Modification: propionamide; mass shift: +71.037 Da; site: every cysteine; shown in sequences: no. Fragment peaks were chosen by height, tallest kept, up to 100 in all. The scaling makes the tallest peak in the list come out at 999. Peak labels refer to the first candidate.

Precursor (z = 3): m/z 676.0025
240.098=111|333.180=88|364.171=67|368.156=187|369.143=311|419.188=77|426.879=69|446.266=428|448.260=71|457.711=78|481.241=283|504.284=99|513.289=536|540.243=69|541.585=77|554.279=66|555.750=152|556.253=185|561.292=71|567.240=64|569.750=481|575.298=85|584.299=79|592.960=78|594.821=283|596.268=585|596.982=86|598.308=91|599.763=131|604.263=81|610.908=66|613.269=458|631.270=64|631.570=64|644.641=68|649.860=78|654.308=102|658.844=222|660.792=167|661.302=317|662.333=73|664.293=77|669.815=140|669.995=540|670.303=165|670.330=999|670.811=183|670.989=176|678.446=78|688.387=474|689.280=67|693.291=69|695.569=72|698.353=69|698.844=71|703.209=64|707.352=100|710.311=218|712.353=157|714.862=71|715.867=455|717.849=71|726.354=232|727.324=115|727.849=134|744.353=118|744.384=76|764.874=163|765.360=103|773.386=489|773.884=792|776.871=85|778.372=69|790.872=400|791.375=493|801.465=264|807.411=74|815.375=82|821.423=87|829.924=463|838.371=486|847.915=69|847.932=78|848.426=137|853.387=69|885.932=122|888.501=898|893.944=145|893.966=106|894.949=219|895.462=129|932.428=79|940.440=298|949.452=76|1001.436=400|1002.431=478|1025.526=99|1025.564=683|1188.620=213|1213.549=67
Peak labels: 333.180: y3 | 446.266: y4 | 575.298: y5 | 688.387: y6 | 801.465: y7 | 888.501: y8 | 1025.564: y9 | 513.289: y9^2 | 1188.620: y10 | 594.821: y10^2 | 658.844: y11^2 | 715.867: y12^2 | 773.386: y13^2 | 829.924: y14^2 | 893.944: y15^2 | 949.452: y16^2 | 240.098: b2 | 368.156: b3 | 481.241: b4 | 596.268: b5 | 710.311: b6 | 838.371: b7 | 1001.436: b8 | 569.750: b9^2 | 613.269: b10^2 | 669.815: b11^2 | 726.354: b12^2 | 790.872: b13^2 | 940.440: b16^2 | 504.284: y9-18^2 | 707.352: y12-17^2 | 764.874: y13-17^2 | 821.423: y14-17^2 | 693.291: b6-17 | 604.263: b10-18^2 | 660.792: b11-18^2 | 661.302: b11-17^2 | 717.849: b12-17^2 | 669.995: prec-18^3 | 670.330: prec-17^3 | 773.884: y13^2 M+1 | 791.375: b13^2 M+1 | 1002.431: b8 M+1
ID: QE[Dehydrated]QIDNQYHSLLELGEK - probable, 85%
Monoisotopic mass: 2024.9803 Da
Intensity explained: 72%
From protein: Isoform 3 of Spectrin alpha chain, non-erythrocytic 1 (SPTAN1, Q13813-3)
Precursor neutral mass: 2024.986 Da
Residues the ladder does not order: G15-E16

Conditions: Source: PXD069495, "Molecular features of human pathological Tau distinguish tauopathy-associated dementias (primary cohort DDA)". Source organism: Homo sapiens. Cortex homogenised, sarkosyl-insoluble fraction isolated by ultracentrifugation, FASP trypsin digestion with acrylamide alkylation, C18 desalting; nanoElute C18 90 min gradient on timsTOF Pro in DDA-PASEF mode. The sample: material: cerebral cortex; clinical group: chronic traumatic encephalopathy; extract: sarkosyl-insoluble fraction. Proteolytic enzyme: trypsin. Instrument | timsTOF Pro.